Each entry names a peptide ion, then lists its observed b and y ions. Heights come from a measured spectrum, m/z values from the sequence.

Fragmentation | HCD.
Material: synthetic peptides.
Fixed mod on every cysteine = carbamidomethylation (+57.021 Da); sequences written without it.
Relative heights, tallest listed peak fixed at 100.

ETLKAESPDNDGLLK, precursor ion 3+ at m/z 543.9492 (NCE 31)
147.113 39 y_1
231.098 4 b_2
260.197 21 y_2
430.302 27 y_4
436.230 100 y_8²⁺
479.746 7 y_9²⁺
543.314 17 b_5
545.329 20 y_5
643.833 14 y_12²⁺
659.372 54 y_6
700.375 7 y_13²⁺
742.367 18 b_14²⁺
750.899 5 y_14²⁺
759.388 13 b_7
774.399 62 y_7
871.452 50 y_8
958.484 19 y_9
1158.564 6 y_11

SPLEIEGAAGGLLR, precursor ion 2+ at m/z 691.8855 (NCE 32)
175.119 13 y_1
185.092 47 b_2
288.203 3 y_2
298.176 48 b_3
401.287 1 y_3
422.238 1 y_9²⁺
427.219 100 b_4
458.309 4 y_4
478.780 1 y_10²⁺
515.330 21 y_5
540.303 18 b_5
586.367 24 y_6
599.843 1 y_12²⁺
648.370 7 y_13²⁺
657.404 14 y_7
669.345 7 b_6
714.426 84 y_8
726.367 1 b_7
797.404 1 b_8
843.468 92 y_9
868.441 1 b_9
925.463 1 b_10
956.552 61 y_10
982.484 1 b_11
1085.595 39 y_11
1095.568 1 b_12
1198.679 16 y_12
1208.652 1 b_13
1295.732 1 y_13

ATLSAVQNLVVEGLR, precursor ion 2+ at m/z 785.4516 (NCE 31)
173.092 11 b_2
175.119 18 y_1
286.176 6 b_3
345.224 22 y_3
373.208 8 b_4
444.245 8 b_5
474.267 34 y_4
543.314 9 b_6
573.336 42 y_5
672.404 39 y_6
898.499 14 b_9
899.531 57 y_8
1027.589 100 y_9
1126.658 56 y_10
1197.695 33 y_11
1284.727 37 y_12

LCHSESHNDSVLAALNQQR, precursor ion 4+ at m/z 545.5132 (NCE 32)
175.119 12 y_1
274.122 3 b_2
303.178 4 y_2
329.685 3 y_5²⁺
431.236 12 y_3
483.198 3 b_8²⁺
540.712 11 b_9²⁺
545.279 100 y_4
584.228 37 b_10²⁺
633.762 44 b_11²⁺
658.363 21 y_5
690.304 38 b_12²⁺
725.823 31 b_13²⁺
729.400 13 y_6
761.341 9 b_14²⁺
800.437 4 y_7

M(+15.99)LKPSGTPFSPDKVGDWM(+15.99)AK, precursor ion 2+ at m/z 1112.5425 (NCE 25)
261.127 48 b_2
389.222 37 b_3
551.265 100 y_4
731.376 36 b_7
918.435 44 y_17²⁺
950.476 31 y_8
982.483 34 y_18²⁺
1003.971 30 b_18²⁺
1039.490 21 b_19²⁺
1062.529 25 b_10
1162.556 19 y_10
1274.609 32 b_12
1493.709 42 y_13
1594.757 20 y_14
1651.778 23 y_15
1673.820 47 b_16
1835.863 64 y_17

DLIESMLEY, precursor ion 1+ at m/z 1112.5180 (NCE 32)
229.118 92 b_2
342.202 100 b_3
471.245 40 b_4
558.277 23 b_5
689.317 34 b_6

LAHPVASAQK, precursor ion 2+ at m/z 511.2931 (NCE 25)
147.113 5 y_1
185.128 3 b_2
275.171 2 y_2
322.187 76 b_3
346.208 1 y_3
350.703 4 y_7²⁺
419.233 84 y_8²⁺
419.240 84 b_4
433.241 2 y_4
438.240 1 b_9²⁺
454.751 10 y_9²⁺
504.278 4 y_5
518.309 1 b_5
589.346 1 b_6
603.346 4 y_6
700.399 100 y_7
747.415 2 b_8
837.458 4 y_8
875.473 6 b_9